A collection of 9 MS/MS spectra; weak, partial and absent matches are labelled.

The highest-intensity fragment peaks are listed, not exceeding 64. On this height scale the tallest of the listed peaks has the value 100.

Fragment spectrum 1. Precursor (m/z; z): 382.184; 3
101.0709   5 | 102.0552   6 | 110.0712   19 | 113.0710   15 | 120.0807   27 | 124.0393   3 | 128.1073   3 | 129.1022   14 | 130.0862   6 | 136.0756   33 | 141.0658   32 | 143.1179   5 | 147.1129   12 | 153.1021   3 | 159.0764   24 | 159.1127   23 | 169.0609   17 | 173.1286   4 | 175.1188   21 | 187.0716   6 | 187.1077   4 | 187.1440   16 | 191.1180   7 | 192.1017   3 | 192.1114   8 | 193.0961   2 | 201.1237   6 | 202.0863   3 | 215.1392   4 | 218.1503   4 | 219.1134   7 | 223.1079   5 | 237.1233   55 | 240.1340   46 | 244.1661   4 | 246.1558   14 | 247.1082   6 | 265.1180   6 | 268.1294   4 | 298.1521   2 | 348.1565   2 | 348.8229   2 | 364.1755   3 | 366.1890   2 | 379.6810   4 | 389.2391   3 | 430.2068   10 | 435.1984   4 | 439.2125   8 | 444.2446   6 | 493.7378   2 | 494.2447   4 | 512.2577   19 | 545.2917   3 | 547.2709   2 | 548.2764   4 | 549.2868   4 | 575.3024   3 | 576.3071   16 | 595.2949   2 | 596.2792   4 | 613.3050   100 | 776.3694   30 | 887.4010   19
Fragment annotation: none made
Peptide matches: no peptide assigned

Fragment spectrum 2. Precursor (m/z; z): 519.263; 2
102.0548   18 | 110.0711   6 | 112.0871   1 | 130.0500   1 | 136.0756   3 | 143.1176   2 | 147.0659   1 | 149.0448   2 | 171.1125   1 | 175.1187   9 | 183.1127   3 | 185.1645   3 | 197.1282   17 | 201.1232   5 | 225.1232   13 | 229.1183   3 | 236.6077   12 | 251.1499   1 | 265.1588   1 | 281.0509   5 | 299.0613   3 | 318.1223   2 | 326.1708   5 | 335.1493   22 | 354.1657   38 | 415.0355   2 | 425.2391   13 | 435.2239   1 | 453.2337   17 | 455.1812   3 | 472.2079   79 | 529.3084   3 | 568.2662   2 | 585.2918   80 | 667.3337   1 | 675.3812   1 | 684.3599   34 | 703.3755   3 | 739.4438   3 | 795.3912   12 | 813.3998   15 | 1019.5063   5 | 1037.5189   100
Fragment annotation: 175.12 y(1) | 335.15 y(2) | 472.21 y(3) | 585.29 y(4) | 684.36 y(5) | 813.40 y(6) | 225.12 b(2) | 354.17 b(3) | 453.23 b(4) | 703.38 b(6) | 318.12 y(2)-NH3 | 455.18 y(3)-NH3 | 568.27 y(4)-NH3 | 667.33 y(5)-NH3 | 795.39 y(6)-H2O | 435.22 b(4)-H2O | 197.13 a(2) | 326.17 a(3) | 425.24 a(4) | 675.38 a(6) | 1037.52 p | 201.12 internal EV-CO | 229.12 internal EV | 251.15 internal IH | 102.05 immonium E | 110.07 immonium H | 112.09 immonium R-NH3
Peptide matches:
1. E(-h2o)LEVIHC(cam)R (prob. 70%)
2. ELE(-h2o)VIHC(cam)R (prob. 15%)
Localization is not certain.

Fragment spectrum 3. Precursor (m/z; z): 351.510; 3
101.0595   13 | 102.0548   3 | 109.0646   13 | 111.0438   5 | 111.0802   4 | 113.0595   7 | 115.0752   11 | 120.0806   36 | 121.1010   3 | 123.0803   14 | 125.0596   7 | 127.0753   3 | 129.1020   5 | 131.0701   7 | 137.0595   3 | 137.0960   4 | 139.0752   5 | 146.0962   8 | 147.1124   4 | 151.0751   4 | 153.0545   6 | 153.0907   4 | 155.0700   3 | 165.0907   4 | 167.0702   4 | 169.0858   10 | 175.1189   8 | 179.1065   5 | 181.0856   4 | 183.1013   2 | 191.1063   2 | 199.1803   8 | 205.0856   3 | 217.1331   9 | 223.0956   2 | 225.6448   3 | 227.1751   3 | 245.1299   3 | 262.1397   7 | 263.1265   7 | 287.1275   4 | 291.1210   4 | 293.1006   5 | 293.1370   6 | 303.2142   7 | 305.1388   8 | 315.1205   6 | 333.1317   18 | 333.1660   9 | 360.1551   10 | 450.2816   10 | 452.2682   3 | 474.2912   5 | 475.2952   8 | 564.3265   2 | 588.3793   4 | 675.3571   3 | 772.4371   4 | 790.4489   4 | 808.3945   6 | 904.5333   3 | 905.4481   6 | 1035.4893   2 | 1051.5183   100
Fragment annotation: 175.12 y(1) | 303.21 y(2) | 450.28 y(3) | 225.64 y(3)++ | 564.33 y(4) | 808.39 y(6) | 245.13 b(2) | 360.16 b(3) | 675.36 y(5)-H2O | 146.10 a(1) | 217.13 a(2) | 102.05 immonium E | 120.08 immonium F
Peptide matches:
1. (+26)-FADENFKR (prob. 65%)

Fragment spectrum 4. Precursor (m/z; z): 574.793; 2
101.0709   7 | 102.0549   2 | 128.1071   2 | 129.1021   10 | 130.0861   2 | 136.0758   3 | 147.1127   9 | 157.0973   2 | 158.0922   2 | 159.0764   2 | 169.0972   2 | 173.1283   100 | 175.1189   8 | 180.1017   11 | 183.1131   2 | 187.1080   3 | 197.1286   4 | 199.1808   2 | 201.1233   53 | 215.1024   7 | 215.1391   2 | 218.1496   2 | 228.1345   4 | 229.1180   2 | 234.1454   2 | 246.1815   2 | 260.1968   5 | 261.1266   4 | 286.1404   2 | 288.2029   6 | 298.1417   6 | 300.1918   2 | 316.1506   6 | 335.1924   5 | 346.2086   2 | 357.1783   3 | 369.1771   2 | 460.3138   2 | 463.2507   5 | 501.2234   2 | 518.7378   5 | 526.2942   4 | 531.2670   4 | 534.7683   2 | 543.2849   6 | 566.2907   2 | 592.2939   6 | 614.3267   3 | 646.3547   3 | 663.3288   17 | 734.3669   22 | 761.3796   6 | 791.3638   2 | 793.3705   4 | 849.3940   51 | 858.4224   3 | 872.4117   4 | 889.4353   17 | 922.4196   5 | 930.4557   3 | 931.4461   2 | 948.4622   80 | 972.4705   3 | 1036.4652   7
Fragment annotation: 147.11 y(1) | 234.15 y(2) | 335.19 y(3) | 463.25 y(4) | 592.29 y(5) | 663.33 y(6) | 734.37 y(7) | 849.39 y(8) | 948.46 y(9) | 201.12 b(2) | 300.19 b(3) | 129.10 y(1)-H2O | 130.09 y(1)-NH3 | 930.46 y(9)-H2O | 183.11 b(2)-H2O | 173.13 a(2) | 187.11 internal VD-CO | 215.10 internal VD | 286.14 internal VDA | 357.18 internal VDAA | 101.07 immonium Q
Peptide matches:
1. TVVDAAQ(deam)QTSK (prob. 98%)

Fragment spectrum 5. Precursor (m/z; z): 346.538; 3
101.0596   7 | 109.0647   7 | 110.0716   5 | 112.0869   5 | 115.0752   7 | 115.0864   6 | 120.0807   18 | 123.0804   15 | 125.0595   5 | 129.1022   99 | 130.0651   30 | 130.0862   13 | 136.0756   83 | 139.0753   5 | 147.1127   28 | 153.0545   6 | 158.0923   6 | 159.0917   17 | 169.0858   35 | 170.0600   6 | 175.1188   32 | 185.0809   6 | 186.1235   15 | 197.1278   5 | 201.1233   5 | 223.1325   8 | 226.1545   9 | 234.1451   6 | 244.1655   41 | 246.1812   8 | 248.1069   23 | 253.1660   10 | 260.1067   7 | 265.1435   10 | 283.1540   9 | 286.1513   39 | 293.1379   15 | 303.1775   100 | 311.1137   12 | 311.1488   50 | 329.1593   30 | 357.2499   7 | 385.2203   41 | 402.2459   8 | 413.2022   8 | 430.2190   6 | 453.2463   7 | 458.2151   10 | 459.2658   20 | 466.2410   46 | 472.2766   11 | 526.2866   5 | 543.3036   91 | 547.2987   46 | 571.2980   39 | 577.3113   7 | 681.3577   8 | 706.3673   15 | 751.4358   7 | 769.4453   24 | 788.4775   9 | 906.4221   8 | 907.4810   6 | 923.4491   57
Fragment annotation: 147.11 y(1) | 244.17 y(2) | 357.25 y(3) | 472.28 y(4) | 769.45 y(7) | 453.25 b(5) | 681.36 b(7) | 129.10 y(1)-H2O | 130.09 y(1)-NH3 | 226.15 y(2)-H2O | 751.44 y(7)-H2O
Peptide matches:
1. T(-h2o)GKPSLDLPK (prob. 35%)

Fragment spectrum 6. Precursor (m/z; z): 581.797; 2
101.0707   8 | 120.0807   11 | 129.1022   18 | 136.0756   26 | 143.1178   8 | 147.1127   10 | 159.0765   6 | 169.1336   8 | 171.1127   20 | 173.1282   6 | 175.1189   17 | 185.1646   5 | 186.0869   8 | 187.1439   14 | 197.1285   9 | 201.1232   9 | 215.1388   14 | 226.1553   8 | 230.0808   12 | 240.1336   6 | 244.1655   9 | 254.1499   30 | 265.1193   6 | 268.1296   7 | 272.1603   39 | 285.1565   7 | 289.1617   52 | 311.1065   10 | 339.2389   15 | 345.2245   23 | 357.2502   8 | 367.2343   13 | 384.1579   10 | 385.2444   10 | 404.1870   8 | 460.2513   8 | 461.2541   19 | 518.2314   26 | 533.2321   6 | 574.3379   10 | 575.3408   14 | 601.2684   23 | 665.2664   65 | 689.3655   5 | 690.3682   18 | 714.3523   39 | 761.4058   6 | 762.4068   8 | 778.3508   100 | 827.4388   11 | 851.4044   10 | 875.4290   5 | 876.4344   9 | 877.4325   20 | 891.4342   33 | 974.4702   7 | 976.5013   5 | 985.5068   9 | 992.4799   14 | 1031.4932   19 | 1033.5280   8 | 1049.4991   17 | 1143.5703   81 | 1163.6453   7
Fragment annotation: 175.12 y(1) | 289.16 y(2) | 404.19 y(3) | 518.23 y(4) | 665.27 y(5) | 778.35 y(6) | 891.43 y(7) | 992.48 y(8) | 1049.50 y(9) | 171.11 b(2) | 272.16 b(3) | 385.24 b(4) | 601.27 y(5)-CH4SO | 714.35 y(6)-CH4SO | 827.44 y(7)-CH4SO | 974.47 y(8)-H2O | 985.51 y(9)-CH4SO | 1031.49 y(9)-H2O | 254.15 b(3)-H2O | 367.23 b(4)-H2O | 143.12 a(2) | 244.17 a(3) | 357.25 a(4) | 159.08 internal GT | 187.14 internal TL-CO | 197.13 internal TL-H2O | 215.14 internal TL
Peptide matches:
1. LGTLLM(ox)NN(deam)NR (prob. 95%)

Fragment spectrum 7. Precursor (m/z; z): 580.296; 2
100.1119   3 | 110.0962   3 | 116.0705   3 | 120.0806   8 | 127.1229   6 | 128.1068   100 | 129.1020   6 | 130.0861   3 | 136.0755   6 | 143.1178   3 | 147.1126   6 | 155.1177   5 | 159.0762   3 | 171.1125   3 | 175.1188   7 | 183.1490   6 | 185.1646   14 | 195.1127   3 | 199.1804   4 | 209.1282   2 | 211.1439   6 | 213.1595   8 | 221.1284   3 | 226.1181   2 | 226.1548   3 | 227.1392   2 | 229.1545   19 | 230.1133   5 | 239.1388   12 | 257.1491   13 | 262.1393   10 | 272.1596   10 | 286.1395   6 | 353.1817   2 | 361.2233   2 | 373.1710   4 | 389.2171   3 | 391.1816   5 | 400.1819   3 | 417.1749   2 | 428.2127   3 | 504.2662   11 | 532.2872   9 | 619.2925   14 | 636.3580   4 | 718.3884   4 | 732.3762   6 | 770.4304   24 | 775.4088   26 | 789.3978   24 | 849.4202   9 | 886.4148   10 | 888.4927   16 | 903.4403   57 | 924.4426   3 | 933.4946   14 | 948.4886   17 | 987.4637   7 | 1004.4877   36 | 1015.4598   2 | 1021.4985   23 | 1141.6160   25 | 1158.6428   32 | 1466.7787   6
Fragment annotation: 147.11 y(1) | 262.14 y(2) | 391.18 y(3) | 504.27 y(4) | 619.29 y(5) | 732.38 y(6) | 789.40 y(7) | 903.44 y(8) | 1004.49 y(9) | 257.15 b(2) | 428.21 b(4) | 129.10 y(1)-H2O | 130.09 y(1)-NH3 | 373.17 y(3)-H2O | 886.41 y(8)-NH3 | 987.46 y(9)-NH3 | 239.14 b(2)-H2O | 353.18 b(3)-H2O | 128.11 a(1) | 229.15 a(2) | 143.12 internal GL-CO | 171.11 internal GL | 286.14 internal GLD | 400.18 internal NGLD
Peptide matches:
1. (ac)-ITNGLDLEDK (prob. 80%)

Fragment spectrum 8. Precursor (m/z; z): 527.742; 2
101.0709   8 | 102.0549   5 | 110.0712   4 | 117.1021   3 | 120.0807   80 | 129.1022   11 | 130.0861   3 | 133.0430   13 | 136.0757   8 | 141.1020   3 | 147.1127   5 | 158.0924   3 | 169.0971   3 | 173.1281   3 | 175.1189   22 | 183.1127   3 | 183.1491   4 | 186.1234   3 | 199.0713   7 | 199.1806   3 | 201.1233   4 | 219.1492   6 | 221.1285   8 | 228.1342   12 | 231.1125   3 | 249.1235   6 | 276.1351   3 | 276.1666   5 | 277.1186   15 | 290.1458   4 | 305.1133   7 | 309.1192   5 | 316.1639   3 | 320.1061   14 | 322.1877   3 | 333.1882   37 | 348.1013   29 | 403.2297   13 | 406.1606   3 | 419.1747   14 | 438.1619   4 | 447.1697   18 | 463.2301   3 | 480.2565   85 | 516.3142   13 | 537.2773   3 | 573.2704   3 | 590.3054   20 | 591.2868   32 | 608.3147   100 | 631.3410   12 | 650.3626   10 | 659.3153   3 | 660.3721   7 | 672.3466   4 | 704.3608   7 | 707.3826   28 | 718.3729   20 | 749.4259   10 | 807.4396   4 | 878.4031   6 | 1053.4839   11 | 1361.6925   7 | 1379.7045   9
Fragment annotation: 175.12 y(1) | 276.17 y(2) | 333.19 y(3) | 480.26 y(4) | 608.31 y(5) | 707.38 y(6) | 348.10 b(3) | 447.17 b(4) | 158.09 y(1)-NH3 | 316.16 y(3)-NH3 | 463.23 y(4)-NH3 | 590.31 y(5)-H2O | 591.29 y(5)-NH3 | 320.11 a(3) | 419.17 a(4) | 228.13 internal VQ | 276.14 internal QF | 101.07 immonium Q | 120.08 immonium F
Peptide matches:
1. C(pyrocam)GFVQFGTR (prob. 70%)

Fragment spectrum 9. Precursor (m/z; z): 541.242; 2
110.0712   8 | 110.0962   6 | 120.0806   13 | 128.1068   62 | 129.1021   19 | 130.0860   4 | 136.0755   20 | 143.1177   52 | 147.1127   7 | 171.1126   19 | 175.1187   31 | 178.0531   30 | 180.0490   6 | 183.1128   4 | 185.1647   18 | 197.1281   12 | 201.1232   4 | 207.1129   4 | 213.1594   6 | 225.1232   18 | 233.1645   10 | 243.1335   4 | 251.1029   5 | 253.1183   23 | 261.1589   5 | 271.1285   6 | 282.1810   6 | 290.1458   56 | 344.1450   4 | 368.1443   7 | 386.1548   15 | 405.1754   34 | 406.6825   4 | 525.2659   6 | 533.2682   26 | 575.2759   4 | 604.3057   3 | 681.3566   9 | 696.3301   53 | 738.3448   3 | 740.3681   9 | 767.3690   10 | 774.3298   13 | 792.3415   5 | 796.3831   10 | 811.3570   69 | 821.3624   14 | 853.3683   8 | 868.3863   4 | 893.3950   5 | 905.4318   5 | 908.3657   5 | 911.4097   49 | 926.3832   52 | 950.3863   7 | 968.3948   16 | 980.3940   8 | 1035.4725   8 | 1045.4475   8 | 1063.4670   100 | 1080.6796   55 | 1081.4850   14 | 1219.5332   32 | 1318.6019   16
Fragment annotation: 175.12 y(1) | 290.15 y(2) | 405.18 y(3) | 533.27 y(4) | 696.33 y(5) | 811.36 y(6) | 926.38 y(7) | 271.13 b(2) | 386.15 b(3) | 792.34 b(6) | 908.37 y(7)-H2O | 253.12 b(2)-H2O | 368.14 b(3)-H2O | 774.33 b(6)-H2O | 128.11 a(1) | 243.13 a(2) | 1081.49 p | 136.08 immonium Y
Peptide matches:
1. (ac)-LDDYKDDR (prob. 80%)

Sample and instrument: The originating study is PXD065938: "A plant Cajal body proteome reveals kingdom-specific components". The sample derives from Nicotiana benthamiana. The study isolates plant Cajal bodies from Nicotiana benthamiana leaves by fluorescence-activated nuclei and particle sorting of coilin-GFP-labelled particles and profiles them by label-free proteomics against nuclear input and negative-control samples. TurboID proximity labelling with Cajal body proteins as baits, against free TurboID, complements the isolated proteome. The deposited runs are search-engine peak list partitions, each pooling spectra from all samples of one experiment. Enzymatic digestion was performed using trypsin. Charge deconvolution was applied to those fragments whose charge was readable.